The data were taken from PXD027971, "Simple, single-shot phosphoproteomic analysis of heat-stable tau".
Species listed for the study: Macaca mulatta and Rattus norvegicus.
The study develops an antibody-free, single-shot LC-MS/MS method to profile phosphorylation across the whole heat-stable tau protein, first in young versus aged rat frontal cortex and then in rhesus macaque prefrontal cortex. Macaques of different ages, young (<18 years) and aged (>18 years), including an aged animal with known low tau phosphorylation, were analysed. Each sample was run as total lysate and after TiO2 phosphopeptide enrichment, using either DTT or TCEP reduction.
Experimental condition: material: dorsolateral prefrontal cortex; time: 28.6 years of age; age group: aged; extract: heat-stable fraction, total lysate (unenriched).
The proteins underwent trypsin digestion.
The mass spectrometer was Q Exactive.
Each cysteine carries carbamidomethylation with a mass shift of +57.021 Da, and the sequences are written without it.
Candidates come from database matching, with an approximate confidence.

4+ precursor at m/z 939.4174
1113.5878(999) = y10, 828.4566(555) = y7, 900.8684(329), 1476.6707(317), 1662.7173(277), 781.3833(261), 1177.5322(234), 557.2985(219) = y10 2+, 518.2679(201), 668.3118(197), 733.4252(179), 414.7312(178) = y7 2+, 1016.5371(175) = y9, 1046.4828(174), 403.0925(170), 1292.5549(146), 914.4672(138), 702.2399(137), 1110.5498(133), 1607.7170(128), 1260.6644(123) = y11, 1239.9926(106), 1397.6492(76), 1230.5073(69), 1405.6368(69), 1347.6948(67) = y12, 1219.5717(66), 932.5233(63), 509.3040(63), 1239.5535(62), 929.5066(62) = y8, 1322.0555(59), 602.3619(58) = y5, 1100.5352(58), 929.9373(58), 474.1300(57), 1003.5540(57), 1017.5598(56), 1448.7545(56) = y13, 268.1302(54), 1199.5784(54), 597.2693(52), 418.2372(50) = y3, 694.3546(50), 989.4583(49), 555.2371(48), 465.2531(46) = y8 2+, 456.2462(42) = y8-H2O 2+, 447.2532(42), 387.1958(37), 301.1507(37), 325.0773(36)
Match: GFADSLEQTNHEKDSESSNDDTSFPSTPEAIKDR
Est. probability: 90%
Cleavages seen: 9 of 33; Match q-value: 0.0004; Stretches of unproven order: G1-D21, P28-E29, A30-I31, K32-R34